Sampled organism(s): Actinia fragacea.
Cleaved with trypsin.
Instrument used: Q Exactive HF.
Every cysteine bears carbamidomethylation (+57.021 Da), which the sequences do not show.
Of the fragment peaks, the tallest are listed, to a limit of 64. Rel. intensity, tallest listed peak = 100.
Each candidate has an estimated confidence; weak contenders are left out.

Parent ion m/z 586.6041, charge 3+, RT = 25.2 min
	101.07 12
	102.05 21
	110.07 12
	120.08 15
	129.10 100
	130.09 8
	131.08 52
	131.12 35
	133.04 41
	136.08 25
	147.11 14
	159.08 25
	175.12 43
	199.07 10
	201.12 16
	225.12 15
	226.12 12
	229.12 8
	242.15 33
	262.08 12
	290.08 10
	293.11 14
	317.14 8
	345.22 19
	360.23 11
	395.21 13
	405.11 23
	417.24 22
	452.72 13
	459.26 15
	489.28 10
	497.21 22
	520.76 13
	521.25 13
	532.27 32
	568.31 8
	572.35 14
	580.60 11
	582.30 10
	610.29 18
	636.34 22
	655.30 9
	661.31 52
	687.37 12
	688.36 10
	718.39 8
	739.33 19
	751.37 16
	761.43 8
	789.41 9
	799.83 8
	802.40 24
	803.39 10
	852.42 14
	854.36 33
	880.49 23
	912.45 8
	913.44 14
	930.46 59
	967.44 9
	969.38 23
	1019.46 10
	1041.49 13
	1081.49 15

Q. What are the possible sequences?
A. (pyro)-QRDNLEDDKEDLER [confident]

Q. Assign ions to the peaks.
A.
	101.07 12 Imm-Q
	102.05 21 Imm-E
	110.07 12 ?
	120.08 15 ?
	129.10 100 ?
	130.09 8 ?
	131.08 52 ?
	131.12 35 ?
	133.04 41 ?
	136.08 25 ?
	147.11 14 ?
	159.08 25 ?
	175.12 43 y1
	199.07 10 ?
	201.12 16 ?
	225.12 15 ?
	226.12 12 ?
	229.12 8 ?
	242.15 33 ?
	262.08 12 ?
	290.08 10 ?
	293.11 14 ?
	317.14 8 ?
	345.22 19 ?
	360.23 11 ?
	395.21 13 y6(2+)
	405.11 23 ?
	417.24 22 y3
	452.72 13 y7(2+)
	459.26 15 ?
	489.28 10 ?
	497.21 22 b4
	520.76 13 ?
	521.25 13 ?
	532.27 32 y4
	568.31 8 ?
	572.35 14 ?
	580.60 11 p-H2O(3+)
	582.30 10 a5
	610.29 18 b5
	636.34 22 ?
	655.30 9 ?
	661.31 52 y5
	687.37 12 ?
	688.36 10 ?
	718.39 8 ?
	739.33 19 b6
	751.37 16 ?
	761.43 8 ?
	789.41 9 y6
	799.83 8 ?
	802.40 24 ?
	803.39 10 ?
	852.42 14 ?
	854.36 33 b7
	880.49 23 ?
	912.45 8 ?
	913.44 14 ?
	930.46 59 ?
	967.44 9 ?
	969.38 23 b8
	1019.46 10 y8
	1041.49 13 ?
	1081.49 15 ?
Probable second peptide in the scan: SACEDLNDTDFEGRK (3+, m/z 586.25): y1 147.11, b2 159.08, y3 360.23, y4 489.28, y5 636.34, y6 751.37, y7 852.42, y8 967.44, y9 1081.49